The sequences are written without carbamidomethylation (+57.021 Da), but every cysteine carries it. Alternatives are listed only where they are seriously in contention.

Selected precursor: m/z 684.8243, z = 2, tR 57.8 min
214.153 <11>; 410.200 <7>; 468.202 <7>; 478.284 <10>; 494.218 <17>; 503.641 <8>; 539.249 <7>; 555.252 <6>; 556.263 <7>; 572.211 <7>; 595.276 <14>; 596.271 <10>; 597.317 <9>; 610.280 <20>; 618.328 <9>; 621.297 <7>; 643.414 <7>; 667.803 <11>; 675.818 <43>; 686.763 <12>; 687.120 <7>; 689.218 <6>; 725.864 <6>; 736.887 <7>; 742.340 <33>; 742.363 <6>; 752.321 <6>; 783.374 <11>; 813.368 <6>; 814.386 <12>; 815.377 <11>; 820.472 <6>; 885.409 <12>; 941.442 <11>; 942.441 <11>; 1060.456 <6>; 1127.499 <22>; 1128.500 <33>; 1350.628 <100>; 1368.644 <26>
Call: QIGEGAAFTGMMR
Assignment confidence: near certain, 99%
Modifications: none; Precursor error: +1.1 ppm; Backbone bonds with an ion: 6 of 12
Peak identities:
  675.818 precursor-H2O(2+)
  742.340 y6
  1368.644 precursor
  1127.499 y11
  610.280 b7-NH3
  494.218 y4
  595.276 y5
  942.441 y9 M+1
  941.442 y9
  214.153 a2
  539.249 b6-NH3
  410.200 b4-H2O
  556.263 b6
  468.202 b5-NH3
  813.368 y7
  555.252 y11-H2O(2+)

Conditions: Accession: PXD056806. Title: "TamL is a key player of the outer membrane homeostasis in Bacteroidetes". Organism(s): Flavobacterium johnsoniae. Experimental condition: medium: CYE medium. Proteolysis was carried out with trypsin. The spectra were recorded on timsTOF Pro.